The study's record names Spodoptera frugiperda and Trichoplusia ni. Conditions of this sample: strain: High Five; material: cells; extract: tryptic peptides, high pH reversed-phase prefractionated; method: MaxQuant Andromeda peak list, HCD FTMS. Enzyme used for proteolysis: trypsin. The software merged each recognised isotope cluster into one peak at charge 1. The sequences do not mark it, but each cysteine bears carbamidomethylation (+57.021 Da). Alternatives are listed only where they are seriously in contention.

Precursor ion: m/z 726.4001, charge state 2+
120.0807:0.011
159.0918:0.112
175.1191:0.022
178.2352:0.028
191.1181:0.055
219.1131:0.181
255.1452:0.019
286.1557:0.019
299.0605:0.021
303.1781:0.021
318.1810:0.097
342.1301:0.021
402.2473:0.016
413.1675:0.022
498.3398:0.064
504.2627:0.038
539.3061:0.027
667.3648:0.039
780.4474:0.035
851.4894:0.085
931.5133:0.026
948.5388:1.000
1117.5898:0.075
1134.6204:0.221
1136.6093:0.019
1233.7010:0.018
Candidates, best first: {"AFVWPAIQHVQR": 0.99}
Mods: none
Backbone bonds with an ion: 10 of 11
Protein: Flotillin-1 isoform X1 (LOC113493963, A0A7E5VHP3)
Position in protein: 32-43
Taxon: Trichoplusia ni
Peak assignments:
y(8)+: 948.54
y(9)+: 1134.62
b(2)+: 219.11
imm W: 159.09
b(3)+: 318.18
y(7)+: 851.49
y(9)-NH3+: 1117.59
a(2)+: 191.12
y(5)+: 667.36
b(4)+: 504.26
y(6)+: 780.45
y(4)+: 539.31
y(8)-NH3+: 931.51
y(1)+: 175.12
y(2)+: 303.18
int(VW): 286.16
y(3)+: 402.25
imm F: 120.08